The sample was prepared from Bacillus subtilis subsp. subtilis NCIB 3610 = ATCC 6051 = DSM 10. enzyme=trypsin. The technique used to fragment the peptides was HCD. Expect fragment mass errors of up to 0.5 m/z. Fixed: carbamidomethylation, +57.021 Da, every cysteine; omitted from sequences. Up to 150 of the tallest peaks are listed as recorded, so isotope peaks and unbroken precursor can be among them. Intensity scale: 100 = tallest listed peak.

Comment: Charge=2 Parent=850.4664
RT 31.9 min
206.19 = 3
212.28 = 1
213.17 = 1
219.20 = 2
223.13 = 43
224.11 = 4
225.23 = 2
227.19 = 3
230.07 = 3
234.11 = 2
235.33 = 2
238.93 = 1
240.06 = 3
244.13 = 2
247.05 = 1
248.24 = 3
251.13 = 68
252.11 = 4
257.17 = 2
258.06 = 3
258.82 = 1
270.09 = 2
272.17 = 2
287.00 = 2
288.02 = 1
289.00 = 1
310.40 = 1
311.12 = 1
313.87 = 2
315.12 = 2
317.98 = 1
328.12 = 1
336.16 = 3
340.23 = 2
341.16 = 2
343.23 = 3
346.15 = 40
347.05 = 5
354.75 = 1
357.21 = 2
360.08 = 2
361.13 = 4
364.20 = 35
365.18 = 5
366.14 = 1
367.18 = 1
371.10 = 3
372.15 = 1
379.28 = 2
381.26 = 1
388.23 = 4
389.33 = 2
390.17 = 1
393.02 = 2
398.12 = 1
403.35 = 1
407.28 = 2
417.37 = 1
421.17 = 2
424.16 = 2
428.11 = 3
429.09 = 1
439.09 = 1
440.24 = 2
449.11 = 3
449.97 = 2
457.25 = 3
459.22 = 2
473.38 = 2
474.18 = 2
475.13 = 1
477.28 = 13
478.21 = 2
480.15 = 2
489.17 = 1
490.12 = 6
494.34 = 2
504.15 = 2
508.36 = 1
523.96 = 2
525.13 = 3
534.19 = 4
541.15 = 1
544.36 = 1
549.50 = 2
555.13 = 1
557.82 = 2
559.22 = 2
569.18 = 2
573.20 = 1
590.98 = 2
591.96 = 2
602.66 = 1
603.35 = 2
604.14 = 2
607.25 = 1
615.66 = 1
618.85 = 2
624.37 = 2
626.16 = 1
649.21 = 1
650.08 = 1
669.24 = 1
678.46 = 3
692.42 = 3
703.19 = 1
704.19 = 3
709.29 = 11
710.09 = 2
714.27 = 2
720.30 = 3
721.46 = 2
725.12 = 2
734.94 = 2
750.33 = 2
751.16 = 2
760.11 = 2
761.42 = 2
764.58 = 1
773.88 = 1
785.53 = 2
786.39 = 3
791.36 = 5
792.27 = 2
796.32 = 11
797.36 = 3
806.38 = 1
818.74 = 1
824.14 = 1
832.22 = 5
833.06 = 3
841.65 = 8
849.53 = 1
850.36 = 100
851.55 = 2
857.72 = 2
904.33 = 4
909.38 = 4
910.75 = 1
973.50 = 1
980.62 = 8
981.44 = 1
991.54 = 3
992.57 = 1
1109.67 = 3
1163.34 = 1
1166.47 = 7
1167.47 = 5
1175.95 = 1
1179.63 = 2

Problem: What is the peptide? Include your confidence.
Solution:
  HLIIGGEALSPSHVNR | secure, 99%

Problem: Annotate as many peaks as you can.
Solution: 223.13 -> a2, 251.13 -> b2, 336.16 -> a3, 346.15 -> b3-H2O, 364.20 -> b3, 365.18 -> b3 iso1, 388.23 -> y3, 459.22 -> b4-H2O, 477.28 -> b4, 478.21 -> b4 iso1, 525.13 -> y4, 534.19 -> b5, 709.29 -> y6, 710.09 -> y6 iso1, 720.30 -> b7, 791.36 -> b8, 792.27 -> b8 iso1, 796.32 -> y7, 797.36 -> y7 iso1, 841.65 -> precursor-H2O++, 909.38 -> y8, 980.62 -> y9, 981.44 -> y9 iso1, 991.54 -> b10, 992.57 -> b10 iso1, 1166.47 -> y11, 1167.47 -> y11 iso1